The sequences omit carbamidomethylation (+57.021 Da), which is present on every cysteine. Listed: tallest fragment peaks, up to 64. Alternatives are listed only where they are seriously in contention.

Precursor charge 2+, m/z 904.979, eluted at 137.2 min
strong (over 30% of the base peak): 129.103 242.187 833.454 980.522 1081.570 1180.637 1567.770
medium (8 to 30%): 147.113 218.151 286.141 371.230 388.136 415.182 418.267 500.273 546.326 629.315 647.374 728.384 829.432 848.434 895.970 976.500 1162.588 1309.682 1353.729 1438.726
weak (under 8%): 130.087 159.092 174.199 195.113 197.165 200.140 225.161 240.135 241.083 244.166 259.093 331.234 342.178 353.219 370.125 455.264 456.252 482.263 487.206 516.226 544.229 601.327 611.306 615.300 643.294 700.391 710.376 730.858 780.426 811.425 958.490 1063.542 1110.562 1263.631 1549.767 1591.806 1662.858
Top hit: LKEEEVTFWTQSLAK
Probability correct: 99%
Modifications: none
Intensity explained: 89%
Protein match: Carboxylesterase 1F (Ces1f, Q91WU0)
Position in protein: 537-551
Species: Mus musculus
Fragment assignments: 129.103 -> y1-H2O, 130.087 -> y1-NH3, 147.113 -> y1, 159.092 -> imm(W), 200.140 -> y2-H2O, 218.151 -> y2, 225.161 -> b2-NH3, 241.083 -> int(EE-H2O), 242.187 -> b2, 259.093 -> int(EE), 331.234 -> y3, 353.219 -> b3-H2O, 370.125 -> int(EEE-H2O), 371.230 -> b3, 388.136 -> int(EEE), 418.267 -> y4, 482.263 -> b4-H2O, 487.206 -> int(EEEV), 500.273 -> b4, 546.326 -> y5, 611.306 -> b5-H2O, 629.315 -> b5, 647.374 -> y6, 700.391 -> a6, 710.376 -> b6-H2O, 728.384 -> b6, 730.858 -> b12-H2O++, 811.425 -> b7-H2O, 829.432 -> b7, 833.454 -> y7, 848.434 -> y14++, 895.970 -> prec-H2O++, 958.490 -> b8-H2O, 976.500 -> b8, 980.522 -> y8, 1081.570 -> y9, 1162.588 -> b9, 1180.637 -> y10, 1263.631 -> b10, 1309.682 -> y11, 1438.726 -> y12, 1549.767 -> y13-H2O, 1567.770 -> y13, 1591.806 -> b13

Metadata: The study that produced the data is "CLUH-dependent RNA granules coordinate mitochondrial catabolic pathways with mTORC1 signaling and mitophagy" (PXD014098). In terms of species, the sample is from Mus musculus. Sample details: material: primary hepatocytes; genotype: liver-specific Cluh knockout. Cleaved with trypsin. Fragmentation by HCD; spectra measured on Q Exactive.